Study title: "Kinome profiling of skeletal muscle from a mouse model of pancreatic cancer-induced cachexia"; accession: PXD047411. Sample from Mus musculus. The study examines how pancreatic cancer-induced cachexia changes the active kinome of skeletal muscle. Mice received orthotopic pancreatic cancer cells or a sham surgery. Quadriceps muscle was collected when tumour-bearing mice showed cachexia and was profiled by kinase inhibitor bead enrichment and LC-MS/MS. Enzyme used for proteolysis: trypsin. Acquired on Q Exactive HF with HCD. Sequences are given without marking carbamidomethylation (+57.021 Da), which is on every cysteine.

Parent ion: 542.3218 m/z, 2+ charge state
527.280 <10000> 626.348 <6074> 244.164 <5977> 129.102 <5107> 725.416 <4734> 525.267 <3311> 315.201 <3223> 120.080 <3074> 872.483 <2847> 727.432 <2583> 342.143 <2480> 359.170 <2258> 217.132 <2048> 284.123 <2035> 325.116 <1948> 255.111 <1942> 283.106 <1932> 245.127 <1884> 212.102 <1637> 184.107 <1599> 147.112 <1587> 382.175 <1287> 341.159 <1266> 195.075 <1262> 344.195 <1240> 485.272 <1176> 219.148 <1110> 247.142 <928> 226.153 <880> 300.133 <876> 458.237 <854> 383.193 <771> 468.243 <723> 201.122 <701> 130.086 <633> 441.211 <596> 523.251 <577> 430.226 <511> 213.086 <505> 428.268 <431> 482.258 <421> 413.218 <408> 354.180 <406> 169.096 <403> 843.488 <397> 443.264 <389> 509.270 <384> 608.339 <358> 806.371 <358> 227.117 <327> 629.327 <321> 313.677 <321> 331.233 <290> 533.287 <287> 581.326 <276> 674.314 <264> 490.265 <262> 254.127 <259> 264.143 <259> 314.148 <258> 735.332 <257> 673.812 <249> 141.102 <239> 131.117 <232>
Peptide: DLKPDAIAIK
Estimated confidence: 0.55
Not ruled out: something unlisted, 0.45
Observed mass: 1082.629 Da
Marked peaks:
129.102 → y(1)-H2O
130.086 → y(1)-NH3
147.112 → y(1)
201.122 → a(2)
331.233 → y(3)
428.268 → y(8) 2+
727.432 → y(7)